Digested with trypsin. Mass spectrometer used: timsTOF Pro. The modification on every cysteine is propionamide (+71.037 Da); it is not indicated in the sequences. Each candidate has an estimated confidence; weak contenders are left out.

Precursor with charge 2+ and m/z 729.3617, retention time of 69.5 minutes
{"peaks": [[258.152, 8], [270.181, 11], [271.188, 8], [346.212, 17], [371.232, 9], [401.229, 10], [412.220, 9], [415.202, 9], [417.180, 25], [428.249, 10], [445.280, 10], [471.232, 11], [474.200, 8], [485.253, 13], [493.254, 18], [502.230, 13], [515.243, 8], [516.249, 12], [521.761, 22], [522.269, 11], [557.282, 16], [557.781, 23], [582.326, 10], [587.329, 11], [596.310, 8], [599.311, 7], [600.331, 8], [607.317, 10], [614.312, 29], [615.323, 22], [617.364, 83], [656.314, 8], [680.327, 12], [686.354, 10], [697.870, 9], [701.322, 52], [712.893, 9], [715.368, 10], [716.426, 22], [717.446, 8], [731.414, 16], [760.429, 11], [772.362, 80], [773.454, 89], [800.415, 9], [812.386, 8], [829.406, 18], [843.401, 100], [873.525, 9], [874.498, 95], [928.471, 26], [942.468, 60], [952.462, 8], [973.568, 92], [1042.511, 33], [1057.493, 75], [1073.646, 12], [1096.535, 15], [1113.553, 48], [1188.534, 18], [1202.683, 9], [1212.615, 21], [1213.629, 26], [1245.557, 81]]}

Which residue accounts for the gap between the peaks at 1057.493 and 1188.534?
For a gap of 131.041, the match is methionine (M), with residue mass 131.040.

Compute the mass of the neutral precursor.
(m/z − 1.00728) × 2 = 1456.709 Da.

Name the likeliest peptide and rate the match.
1) VIGMDVAASEFYR 99%

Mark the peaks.
mz,ion
270.181,b3+
417.180,internal IGMD
485.253,y3+
516.249,b5+
615.323,b6+
686.354,b7+
701.322,y5+
772.362,y6+
843.401,y7+
942.468,y8+
1057.493,y9+
1188.534,y10+
1245.557,y11+

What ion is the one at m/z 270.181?
m/z 270.181 is assigned as b3+, that is, the first 3 residues (VIG), charge 1+.

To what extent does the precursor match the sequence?
The theoretical value, m/z 729.3583, yields a relative error of +4.7 ppm.

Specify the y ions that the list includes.
y3, y5, y6, y7, y8, y9, y10 and y11.

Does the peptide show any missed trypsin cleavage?
None present.